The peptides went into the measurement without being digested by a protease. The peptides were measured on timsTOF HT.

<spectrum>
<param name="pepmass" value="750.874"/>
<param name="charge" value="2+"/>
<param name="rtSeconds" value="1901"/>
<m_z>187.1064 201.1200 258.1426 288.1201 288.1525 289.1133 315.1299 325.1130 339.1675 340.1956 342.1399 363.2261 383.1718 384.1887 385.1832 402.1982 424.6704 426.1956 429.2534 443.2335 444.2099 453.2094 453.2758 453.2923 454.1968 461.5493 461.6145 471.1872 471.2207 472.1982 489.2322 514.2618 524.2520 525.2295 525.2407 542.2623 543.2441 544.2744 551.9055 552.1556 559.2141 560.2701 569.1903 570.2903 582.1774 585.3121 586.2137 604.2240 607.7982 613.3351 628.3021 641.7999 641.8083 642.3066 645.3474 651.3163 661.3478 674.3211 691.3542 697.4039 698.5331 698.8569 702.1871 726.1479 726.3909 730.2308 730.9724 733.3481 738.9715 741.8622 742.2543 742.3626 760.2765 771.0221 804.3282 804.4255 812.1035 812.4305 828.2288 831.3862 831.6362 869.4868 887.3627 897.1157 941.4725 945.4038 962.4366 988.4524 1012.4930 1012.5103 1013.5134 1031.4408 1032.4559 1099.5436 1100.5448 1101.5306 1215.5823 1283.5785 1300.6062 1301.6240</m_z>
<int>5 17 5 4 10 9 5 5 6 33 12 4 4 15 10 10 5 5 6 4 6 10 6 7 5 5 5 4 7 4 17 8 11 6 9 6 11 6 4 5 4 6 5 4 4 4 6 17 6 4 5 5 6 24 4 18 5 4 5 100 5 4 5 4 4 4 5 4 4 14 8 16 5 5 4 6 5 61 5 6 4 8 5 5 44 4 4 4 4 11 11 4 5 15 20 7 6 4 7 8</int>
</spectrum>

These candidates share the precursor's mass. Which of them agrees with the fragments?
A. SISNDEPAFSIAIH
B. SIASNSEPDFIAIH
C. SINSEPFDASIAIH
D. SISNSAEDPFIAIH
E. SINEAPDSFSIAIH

D (SISNSAEDPFIAIH). Matching the b and y ions to the spectrum gives 7 for A, 7 for B, 8 for C, 14 for D and 5 for E.

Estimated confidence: 0.99
Peak identities:
697.4039 y6+
812.4305 y7+
941.4725 y8+
340.1956 y3+
642.3066 y12-NH3++
1100.5448 y10+ M+1
201.1200 b2+
489.2322 b5+
742.3626 precursor-NH3++
384.1887 b4-H2O+
1099.5436 y10+
741.8622 precursor-H2O++
543.2441 b6-NH3+
1013.5134 y9+ M+1
1012.5103 y9+
402.1982 b4+
288.1525 b3+
289.1133 internal SNS
471.2207 b5-H2O+
1300.6062 y12+
641.8083 y12-H2O++
453.2758 y4+
542.2623 b6-H2O+
560.2701 b6+
472.1982 b5-NH3+
1031.4408 b10-NH3+
288.1201 internal SAE
804.3282 b8+
1283.5785 y12-NH3+